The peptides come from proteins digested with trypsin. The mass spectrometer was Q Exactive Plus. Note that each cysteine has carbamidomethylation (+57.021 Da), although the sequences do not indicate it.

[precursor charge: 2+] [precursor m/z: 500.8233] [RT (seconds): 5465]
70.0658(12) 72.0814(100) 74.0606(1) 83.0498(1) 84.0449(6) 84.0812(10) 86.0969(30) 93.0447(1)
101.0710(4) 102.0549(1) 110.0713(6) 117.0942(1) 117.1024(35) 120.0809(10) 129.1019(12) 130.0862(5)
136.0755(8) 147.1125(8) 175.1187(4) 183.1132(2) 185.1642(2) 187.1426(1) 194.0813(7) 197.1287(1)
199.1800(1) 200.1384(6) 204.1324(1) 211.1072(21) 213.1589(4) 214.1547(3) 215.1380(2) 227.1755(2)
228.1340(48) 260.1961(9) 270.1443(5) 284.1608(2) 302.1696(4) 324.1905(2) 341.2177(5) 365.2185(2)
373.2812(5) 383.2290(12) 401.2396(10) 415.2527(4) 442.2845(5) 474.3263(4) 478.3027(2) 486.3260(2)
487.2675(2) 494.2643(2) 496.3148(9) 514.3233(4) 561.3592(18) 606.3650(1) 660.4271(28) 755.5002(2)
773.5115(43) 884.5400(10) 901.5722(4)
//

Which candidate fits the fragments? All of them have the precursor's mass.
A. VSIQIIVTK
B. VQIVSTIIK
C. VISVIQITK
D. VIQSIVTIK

B.

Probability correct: 99%
Peak labels: {"Imm-V": 72.0814, "b2": 228.1340, "y7": 773.5115, "Imm-L/I": 86.0969, "y6": 660.4271, "b2-NH3": 211.1072, "y5": 561.3592, "y1-H2O": 129.1019, "y8-NH3": 884.5400, "Imm-K-NH3": 84.0812, "internal-IVST": 401.2396, "y2": 260.1961, "y1": 147.1125, "Imm-Q-NH3": 84.0449, "a2": 200.1384, "b3": 341.2177, "y8-H2O(2+)": 442.2845, "y3": 373.2812, "y1-NH3": 130.0862, "internal-STII": 415.2527, "y4": 474.3263, "internal-STI": 302.1696, "Imm-Q": 101.0710, "internal-IV": 213.1589, "y8": 901.5722, "internal-IV-CO": 185.1642, "internal-STI-H2O": 284.1608, "internal-TI": 215.1380, "internal-II": 227.1755, "y7-H2O": 755.5002, "b3-NH3": 324.1905, "internal-TI-H2O": 197.1287, "internal-II-CO": 199.1800, "Imm-T": 74.0606, "internal-TI-CO": 187.1426}